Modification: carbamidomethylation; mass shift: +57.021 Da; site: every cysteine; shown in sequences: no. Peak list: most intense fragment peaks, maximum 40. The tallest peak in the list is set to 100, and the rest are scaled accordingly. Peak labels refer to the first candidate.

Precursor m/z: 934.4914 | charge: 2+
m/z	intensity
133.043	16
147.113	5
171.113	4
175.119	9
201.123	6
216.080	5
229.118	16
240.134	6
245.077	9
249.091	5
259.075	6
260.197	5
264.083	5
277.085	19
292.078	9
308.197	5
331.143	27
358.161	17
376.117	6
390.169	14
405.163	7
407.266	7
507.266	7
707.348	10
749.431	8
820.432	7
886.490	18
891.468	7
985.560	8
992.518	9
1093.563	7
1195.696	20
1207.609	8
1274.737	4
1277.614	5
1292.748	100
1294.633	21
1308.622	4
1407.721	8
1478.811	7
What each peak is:
171.113 → int(LG)
175.119 → y_1
249.091 → a_2
259.075 → b_2-H2O
277.085 → b_2
308.197 → int(PPL)
390.169 → b_3
407.266 → int(PPLV)
749.431 → y_7
886.490 → y_8
985.560 → y_9
1195.696 → y_11
1274.737 → y_12-H2O
1292.748 → y_12
1478.811 → y_14
Best candidate: M(ox)ELGEPPLVHTAAAIFR
Chance of being right: 99%
PTMs: oxidation on M1 | Precursor mass error: +1.1 ppm | Backbone bonds with an ion: 8 of 16 | Taxon: Spodoptera frugiperda | Precursor neutral mass: 1866.968 Da | Order not shown by the fragments: M1-E2, G4-E5, P7-L8, T11-F16

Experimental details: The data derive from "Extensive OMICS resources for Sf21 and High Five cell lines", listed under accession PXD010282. Organisms in this study: Spodoptera frugiperda and Trichoplusia ni. Digestion protease: trypsin. Charge deconvolution was applied to those fragments whose charge was readable.